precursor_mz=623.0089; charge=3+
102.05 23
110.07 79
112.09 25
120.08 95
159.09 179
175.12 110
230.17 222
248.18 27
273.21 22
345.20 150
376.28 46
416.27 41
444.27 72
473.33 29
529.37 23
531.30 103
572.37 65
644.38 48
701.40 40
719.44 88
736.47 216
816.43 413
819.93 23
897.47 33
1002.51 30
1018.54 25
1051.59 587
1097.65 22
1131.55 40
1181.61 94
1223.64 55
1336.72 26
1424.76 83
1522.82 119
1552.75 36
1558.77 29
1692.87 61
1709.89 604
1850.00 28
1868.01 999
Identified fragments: 175.12 (y1); 736.47 (y4); 1051.59 (y6); 1223.64 (y8); 1336.72 (y9); 1522.82 (y11); 345.20 (b1); 444.27 (b2); 531.30 (b3); 644.38 (b4); 701.40 (b5); 816.43 (b6); 1002.51 (b7); 1131.55 (b8); 572.37 (y3-NH3); 719.44 (y4-NH3); 416.27 (a2); 102.05 (imm(E)); 112.09 (imm(R-NH3)); 120.08 (imm(F)); 159.09 (imm(W)); 230.17 (cleaved tag)
Hits: {"(+229.16)-DVSLGDWEFGK(+229.16)R": 0.99}
Modifications: a TMT 6/10/11-plex tag on the N-terminus and a TMT 6/10/11-plex tag on K11; Formula: C79[13C]8H133N19[15N]2O24; Calculated monoisotopic mass: 1866.0041 Da; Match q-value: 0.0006; Source protein: 182 kDa tankyrase-1-binding protein (TNKS1BP1, Q9C0C2); Position in protein: 880-891; Species: Homo sapiens; Precursor neutral mass: 1866.005 Da; Order taken from the database: F9-K11

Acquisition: Derived from Homo sapiens. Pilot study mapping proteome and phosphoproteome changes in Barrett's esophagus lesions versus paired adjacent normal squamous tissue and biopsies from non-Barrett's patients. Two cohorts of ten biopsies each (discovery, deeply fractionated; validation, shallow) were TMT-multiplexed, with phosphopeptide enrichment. Protein digestion was performed with trypsin. Analysis was carried out on Q Exactive HF-X. The software merged each recognised isotope cluster into one peak at charge 1.